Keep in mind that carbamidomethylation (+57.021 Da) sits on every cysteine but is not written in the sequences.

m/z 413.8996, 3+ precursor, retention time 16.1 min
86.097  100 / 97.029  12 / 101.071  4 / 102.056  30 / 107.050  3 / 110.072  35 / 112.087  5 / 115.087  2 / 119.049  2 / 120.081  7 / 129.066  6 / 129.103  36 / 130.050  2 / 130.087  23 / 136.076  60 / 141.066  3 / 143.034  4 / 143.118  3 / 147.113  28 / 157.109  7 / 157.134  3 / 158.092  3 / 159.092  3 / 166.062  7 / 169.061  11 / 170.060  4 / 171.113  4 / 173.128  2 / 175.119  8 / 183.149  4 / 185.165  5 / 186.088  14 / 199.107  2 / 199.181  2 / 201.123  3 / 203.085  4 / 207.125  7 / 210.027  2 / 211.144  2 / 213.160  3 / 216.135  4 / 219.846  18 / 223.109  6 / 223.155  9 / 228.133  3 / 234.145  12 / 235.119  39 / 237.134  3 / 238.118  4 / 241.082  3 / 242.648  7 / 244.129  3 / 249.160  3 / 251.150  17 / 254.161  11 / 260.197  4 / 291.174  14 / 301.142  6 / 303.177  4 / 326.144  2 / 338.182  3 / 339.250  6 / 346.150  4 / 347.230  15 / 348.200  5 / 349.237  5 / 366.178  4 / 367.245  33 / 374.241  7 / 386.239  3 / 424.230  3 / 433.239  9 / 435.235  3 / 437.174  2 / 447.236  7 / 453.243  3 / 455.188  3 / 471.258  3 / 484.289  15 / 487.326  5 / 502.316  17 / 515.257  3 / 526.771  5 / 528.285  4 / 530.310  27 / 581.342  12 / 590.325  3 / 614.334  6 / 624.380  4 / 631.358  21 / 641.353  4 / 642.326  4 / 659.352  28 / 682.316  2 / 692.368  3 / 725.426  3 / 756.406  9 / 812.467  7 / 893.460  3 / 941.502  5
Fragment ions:
147.113  y1 +K
234.145  y2 +S
347.230  y3 +L
484.289  y4 +H
242.648  y4(2+)
581.342  y5 +P
291.174  y5(2+)
254.161  b2 +RP
367.245  b3 +L
530.310  b4 +Y
659.352  b5 +E
756.406  b6 +P
893.460  b7 +H
447.236  b7(2+)
129.103  y1-H2O
130.087  y1-NH3
216.135  y2-H2O
692.368  y6-H2O
237.134  b2-NH3
349.237  b3-H2O
175.119  b3-H2O(2+)
642.326  b5-NH3
339.250  a3
502.316  a4
631.358  a5
173.128  int(LS-CO)
183.149  int(PL-CO)
201.123  int(LS)
207.125  int(PH-CO)
211.144  int(PL)
223.155  int(HL-CO)
235.119  int(PH)
251.150  int(HL)
338.182  int(HLS)
435.235  int(PHLS)
86.097  imm(L/I)
102.056  imm(E)
110.072  imm(H)
112.087  imm(R-NH3)
136.076  imm(Y)
Ranking:
* RPLYEPHLSK - almost certain
Error: -0.1 ppm; Explained intensity: 71%; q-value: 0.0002; Measured neutral mass: 1238.677 Da; Residues whose order the peaks leave open: R1-P2

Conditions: The analysed material came from Plasmodium falciparum 3D7. Sample conditions: treatment: Myc-Trap immunoprecipitation; extract: anti-Myc immunoprecipitate eluate. For digestion, trypsin was used. Peptides were fragmented with HCD and the spectra were recorded on Q Exactive HF.